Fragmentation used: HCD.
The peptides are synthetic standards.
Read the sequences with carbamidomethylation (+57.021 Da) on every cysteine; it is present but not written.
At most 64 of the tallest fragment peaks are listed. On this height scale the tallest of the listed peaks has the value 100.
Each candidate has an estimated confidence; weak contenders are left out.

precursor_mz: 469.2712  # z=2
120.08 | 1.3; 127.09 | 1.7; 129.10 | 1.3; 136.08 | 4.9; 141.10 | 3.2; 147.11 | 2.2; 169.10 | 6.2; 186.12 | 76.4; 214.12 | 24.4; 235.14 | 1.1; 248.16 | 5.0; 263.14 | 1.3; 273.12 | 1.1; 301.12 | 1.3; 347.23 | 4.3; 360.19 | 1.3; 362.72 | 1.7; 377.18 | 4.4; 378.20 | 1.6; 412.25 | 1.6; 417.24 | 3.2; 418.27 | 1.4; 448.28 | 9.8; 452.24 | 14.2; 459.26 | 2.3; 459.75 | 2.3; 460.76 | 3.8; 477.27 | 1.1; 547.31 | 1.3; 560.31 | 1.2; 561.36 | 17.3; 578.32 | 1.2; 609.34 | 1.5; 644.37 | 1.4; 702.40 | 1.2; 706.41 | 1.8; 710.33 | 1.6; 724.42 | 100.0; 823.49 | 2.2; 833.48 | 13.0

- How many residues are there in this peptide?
  8 residues in total.

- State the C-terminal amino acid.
  Lysine, symbol K.

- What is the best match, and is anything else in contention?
  NVYLTVTK
Posterior probability: 99%

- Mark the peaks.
  129.10: y1-H2O, 136.08: immonium Y, 147.11: y1, 186.12: a2, 214.12: b2, 235.14: internal-VY-CO, 248.16: y2, 263.14: internal-VY, 347.23: y3, 360.19: internal-YLT-H2O, 362.72: y6++, 377.18: b3, 378.20: internal-YLT, 412.25: y7++, 448.28: y4, 460.76: precursor-NH3++, 477.27: internal-VYLT, 561.36: y5, 706.41: y6-H2O, 724.42: y6, 823.49: y7

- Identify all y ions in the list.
  y1, y2, y3, y4, y5, y6 and y7.

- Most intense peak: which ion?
  You are looking at y6 at m/z 724.42, which corresponds to the last 6 residues (YLTVTK), charge 1+.

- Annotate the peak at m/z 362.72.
  m/z 362.72 = y6++; the last 6 residues (YLTVTK), charge 2+.

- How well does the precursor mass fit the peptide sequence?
  Theoretical m/z 469.2713; mass error -0.2 ppm.